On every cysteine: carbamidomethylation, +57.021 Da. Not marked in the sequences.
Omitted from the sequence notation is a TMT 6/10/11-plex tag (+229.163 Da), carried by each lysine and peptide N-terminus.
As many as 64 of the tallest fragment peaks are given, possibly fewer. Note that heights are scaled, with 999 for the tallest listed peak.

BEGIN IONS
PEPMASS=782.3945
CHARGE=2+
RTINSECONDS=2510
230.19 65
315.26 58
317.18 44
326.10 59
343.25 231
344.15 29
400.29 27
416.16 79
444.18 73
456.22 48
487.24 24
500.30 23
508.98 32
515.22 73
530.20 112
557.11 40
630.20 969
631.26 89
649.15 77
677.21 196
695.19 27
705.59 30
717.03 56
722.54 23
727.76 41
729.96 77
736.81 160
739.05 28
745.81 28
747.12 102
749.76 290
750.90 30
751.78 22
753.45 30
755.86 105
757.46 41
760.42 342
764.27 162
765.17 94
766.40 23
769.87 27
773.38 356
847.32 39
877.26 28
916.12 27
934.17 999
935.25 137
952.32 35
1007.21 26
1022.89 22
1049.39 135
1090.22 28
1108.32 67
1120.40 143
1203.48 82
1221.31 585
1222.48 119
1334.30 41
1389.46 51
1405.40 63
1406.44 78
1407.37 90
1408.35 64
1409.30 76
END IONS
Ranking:
* LTADGCCTLPAR, probability 99%
Mods: only the fixed ones; Calculated mass: 1562.7748 Da; Cleavages seen: 9 of 11; Organism: Mus musculus; Observed mass: 1562.774 Da; Stretches of unproven order: L9-A11
Ion assignments:
315.26  a1
326.10  y3-NH3
343.25  b1 or y3
416.16  a2
444.18  b2
456.22  y4
487.24  a3
515.22  b3
557.11  y5
630.20  b4
631.26  b4 iso1
773.38  parent-H2O++
847.32  b6
877.26  y7
934.17  y8
935.25  y8 iso1
1007.21  b7
1049.39  y9
1108.32  b8
1120.40  y10
1203.48  b9-H2O or y11-H2O
1221.31  y11
1222.48  y11 iso1
1389.46  b11

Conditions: The biological material was derived from Mus musculus. Proteins were cut into peptides with trypsin. MS2 fragmentation method: CID. Fragment tolerance: 0.5 m/z.